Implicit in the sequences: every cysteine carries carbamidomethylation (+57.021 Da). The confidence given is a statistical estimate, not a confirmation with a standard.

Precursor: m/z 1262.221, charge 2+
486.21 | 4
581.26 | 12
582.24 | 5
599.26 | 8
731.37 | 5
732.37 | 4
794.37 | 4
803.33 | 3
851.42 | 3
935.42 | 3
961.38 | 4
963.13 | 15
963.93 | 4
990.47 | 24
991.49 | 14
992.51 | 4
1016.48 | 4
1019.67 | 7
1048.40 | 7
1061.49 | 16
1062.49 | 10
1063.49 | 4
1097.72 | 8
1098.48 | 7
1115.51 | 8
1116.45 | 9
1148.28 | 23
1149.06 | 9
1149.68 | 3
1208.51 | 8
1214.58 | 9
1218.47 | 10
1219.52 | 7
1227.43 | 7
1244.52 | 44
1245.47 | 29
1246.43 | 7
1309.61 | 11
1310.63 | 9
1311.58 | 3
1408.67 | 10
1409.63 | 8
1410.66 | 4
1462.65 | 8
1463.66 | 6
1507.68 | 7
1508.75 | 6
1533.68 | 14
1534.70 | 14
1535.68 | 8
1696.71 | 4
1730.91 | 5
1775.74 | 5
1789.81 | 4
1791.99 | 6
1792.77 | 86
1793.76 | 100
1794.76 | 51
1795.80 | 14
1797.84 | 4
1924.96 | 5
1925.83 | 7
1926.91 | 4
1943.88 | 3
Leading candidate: VETGVLK[+4.0251]PGMVVTFAPVNVTTEVK[+4.0251]
Certainty: 99%
Formula: C114H183[2H]8N27O34S; Calculated monoisotopic mass: 2522.4270 Da; Share of listed intensity explained: 60%; Bond coverage: 12 of 23; Neutral mass: 2522.427 Da; Order not shown by the fragments: V1-E2, G4-V5, P8-M10, P16-V17, N18-K24
Ion assignments: 1793.76 is y17 13C, 1792.77 is y17, 990.47 is y9, 1148.28 is y22++, 1061.49 is y10, 963.13 is y18++, 1534.70 is b15 13C, 1533.68 is b15, 991.49 is y9 13C, 581.26 is y5 or b6-H2O, 1309.61 is y12, 1062.49 is y10 13C, 1408.67 is y13, 1310.63 is y12 13C, 1214.58 is b12, 1462.65 is b14, 1409.63 is y13 13C, 599.26 is b6, 1097.72 is y21++, 1208.51 is y11, 1115.51 is b11, 1507.68 is y14, 1019.67 is y19++, 1463.66 is b14 13C, 1508.75 is y14 13C, 731.37 is b7, 486.21 is b5, 794.37 is y7, 1016.48 is b10

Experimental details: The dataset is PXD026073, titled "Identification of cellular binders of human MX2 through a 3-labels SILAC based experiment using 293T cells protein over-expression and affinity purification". Sample source (organism): Homo sapiens. The study searches for cellular proteins that bind the interferon-induced antiviral protein MX2 in human 293T cells. Tagged MX2, MX1, the MX2 R11-13A mutant, GFP or GFP fused to the MX2 amino-terminal domain, or empty vector were over-expressed in cells labelled by 3-plex SILAC, affinity purified, pooled and compared by binding protein ratios. The sample: strain: 293T; material: cell lysate; extract: streptavidin affinity purification. For digestion, trypsin was used. The data come from LTQ Orbitrap Velos. MS2 resolution: low (0.5 m/z tolerance).